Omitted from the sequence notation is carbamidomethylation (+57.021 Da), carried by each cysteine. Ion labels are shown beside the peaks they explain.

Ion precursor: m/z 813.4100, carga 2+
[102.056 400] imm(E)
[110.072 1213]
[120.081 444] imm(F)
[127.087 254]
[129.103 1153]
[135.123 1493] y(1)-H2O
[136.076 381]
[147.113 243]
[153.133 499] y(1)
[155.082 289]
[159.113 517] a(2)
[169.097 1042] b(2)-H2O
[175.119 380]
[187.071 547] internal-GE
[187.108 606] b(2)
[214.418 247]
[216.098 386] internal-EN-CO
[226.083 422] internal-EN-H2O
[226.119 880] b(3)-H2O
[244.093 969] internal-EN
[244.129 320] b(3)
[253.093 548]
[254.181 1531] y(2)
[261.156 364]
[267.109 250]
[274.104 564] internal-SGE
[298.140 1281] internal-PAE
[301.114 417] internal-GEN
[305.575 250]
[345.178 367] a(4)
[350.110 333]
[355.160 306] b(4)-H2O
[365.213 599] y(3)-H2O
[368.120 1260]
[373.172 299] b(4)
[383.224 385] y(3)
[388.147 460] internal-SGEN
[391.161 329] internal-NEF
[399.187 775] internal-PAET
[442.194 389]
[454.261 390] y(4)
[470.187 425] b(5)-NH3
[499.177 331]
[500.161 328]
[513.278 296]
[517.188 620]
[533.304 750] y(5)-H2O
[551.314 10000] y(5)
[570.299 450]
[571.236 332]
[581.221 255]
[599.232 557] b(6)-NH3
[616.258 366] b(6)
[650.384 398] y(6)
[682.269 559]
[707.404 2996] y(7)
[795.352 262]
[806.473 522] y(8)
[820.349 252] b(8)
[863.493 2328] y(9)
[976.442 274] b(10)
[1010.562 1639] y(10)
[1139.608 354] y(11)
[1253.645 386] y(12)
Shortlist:
  VSGENEFGVGVPAETK[Label:13C(6)]: firm
Mods: a heavy SILAC label on K16
Elemental formula: C64[13C]6H110N18O26
Calculated mass: 1624.8040 Da
Precursor error: +0.9 ppm
Explained intensity: 77%
Cleavages seen: 14 of 15
Order not shown by the fragments: V1-S2

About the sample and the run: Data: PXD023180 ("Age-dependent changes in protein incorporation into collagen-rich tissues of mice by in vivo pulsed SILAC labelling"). Taxonomy: Mus musculus. Male mice were fed a heavy-lysine SILAC diet for 3-week pulses at different ages (weaning to 7 weeks, with or without a 3-week light chase; 12–15 weeks; 42–45 weeks). The study measured new protein incorporation into cartilage, bone, skin and plasma to follow proteome turnover during skeletal growth and ageing. Conditions of this sample: treatment: pulsed SILAC heavy lysine diet. Protein digestion was performed with trypsin. Fragmentation mode: HCD.